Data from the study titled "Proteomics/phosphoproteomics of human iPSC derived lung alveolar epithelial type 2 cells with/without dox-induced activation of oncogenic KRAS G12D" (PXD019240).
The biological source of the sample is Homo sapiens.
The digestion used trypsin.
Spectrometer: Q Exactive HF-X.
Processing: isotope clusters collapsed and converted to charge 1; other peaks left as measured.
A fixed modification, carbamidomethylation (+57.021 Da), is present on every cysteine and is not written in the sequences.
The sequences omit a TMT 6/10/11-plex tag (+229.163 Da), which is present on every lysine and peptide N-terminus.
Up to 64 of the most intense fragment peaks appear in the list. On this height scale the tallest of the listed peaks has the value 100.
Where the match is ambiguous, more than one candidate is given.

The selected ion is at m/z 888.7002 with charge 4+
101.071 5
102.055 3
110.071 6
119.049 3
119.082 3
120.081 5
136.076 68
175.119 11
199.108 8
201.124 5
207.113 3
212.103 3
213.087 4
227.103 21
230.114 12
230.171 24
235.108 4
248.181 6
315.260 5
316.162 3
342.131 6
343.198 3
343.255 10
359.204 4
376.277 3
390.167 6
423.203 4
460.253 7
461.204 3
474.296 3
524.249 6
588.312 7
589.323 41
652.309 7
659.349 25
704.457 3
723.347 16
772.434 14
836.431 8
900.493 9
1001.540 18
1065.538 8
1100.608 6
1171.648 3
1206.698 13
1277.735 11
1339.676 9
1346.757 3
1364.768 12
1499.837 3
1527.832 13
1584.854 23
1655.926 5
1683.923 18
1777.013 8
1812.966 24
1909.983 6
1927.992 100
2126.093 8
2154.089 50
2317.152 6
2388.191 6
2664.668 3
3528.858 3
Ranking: {"IMDPYKASYGVEDPEYAVTQLAQTTM(ox)R": "99%"}
Mods: oxidation on M26 | Elemental formula: C151[13C]8H249N35[15N]2O50S2 | Calculated mass: 3550.7730 Da | Precursor error: -0.4 ppm | Explained intensity: 93% | Bonds covered: 21 of 26 | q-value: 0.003 | Source protein: Stomatin-like protein 2, mitochondrial (STOML2, Q9UJZ1) | Observed mass: 3550.772 Da
Ions assigned: 1927.992 (b13) | 136.076 (Y immonium) | 2154.089 (b15) | 589.323 (b3) | 659.349 (y6-CH4SO) | 1812.966 (b12) | 230.171 (tag ion) | 1584.854 (b10) | 227.103 (internal PE) | 1001.540 (y9-CH4SO) | 1683.923 (b11) | 723.347 (y6) | 772.434 (y7-CH4SO) | 1206.698 (b6) | 1527.832 (b9) | 230.114 (internal TQ) | 1364.768 (b8) | 175.119 (y1) | 1277.735 (b7) | 343.255 (b1) | 900.493 (y8-CH4SO) | 199.108 (internal PE-CO) | 1065.538 (y9) | 2126.093 (a15) | 836.431 (y7) | 588.312 (y5-CH4SO) | 460.253 (y4-CH4SO) | 652.309 (y5) | 2317.152 (b16) | 390.167 (internal PEY) | 1909.983 (b13-H2O) | 2388.191 (b17) | 342.131 (internal EDP) | 524.249 (y4) | 1100.608 (y10-CH4SO) | 1655.926 (a11) | 101.071 (Q immonium) | 315.260 (a1) | 201.124 (internal VT) | 359.204 (y3-CH4SO) | 235.108 (internal YA) | 213.087 (internal DP) | 423.203 (y3) | 1499.837 (a9) | 207.113 (internal YA-CO) | 1171.648 (y11-CH4SO) | 474.296 (b2) | 102.055 (E immonium) | 1346.757 (b8-H2O) | 212.103 (y3^2+) | 461.204 (internal PEYA) | 343.198 (internal TQL)